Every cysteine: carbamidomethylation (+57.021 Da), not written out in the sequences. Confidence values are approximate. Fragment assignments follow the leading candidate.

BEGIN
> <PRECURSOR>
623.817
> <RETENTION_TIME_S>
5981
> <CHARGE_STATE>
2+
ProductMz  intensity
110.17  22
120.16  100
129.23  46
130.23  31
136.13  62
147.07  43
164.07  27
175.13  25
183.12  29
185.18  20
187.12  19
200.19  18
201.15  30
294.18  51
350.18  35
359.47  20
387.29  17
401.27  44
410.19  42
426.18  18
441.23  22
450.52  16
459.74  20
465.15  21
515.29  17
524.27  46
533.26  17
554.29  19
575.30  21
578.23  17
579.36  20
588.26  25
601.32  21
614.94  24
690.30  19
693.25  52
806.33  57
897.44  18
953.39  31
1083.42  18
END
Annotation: y1 +K = 147.07, y2 +F = 294.18, y3 +F = 441.23, y4 +L = 554.29, y7 +DID = 897.44, y8 +W = 1083.42, b1 +(+26)-H = 164.07, b2 +W = 350.18, b3 +D = 465.15, b4 +I = 578.23, b5 +D = 693.25, b6 +L = 806.33, b7 +F = 953.39, y8-H2O(2+) = 533.26, a1 = 136.13, precursor-H2O(2+) = 614.94, immonium H = 110.17, immonium F = 120.16
Likeliest peptide: (+26)-HWDIDLFFK (0.80) or none of these (0.20)
Measured neutral mass: 1245.619 Da

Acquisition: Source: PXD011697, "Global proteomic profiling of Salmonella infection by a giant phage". Sample source (organism): Salmonella phage SPN3US. The sample: material: cells; medium: M9CA medium with glucose. Proteolysis: trypsin. Instrument of acquisition: Orbitrap Fusion Lumos. Fragment m/z values are accurate only to about 0.5.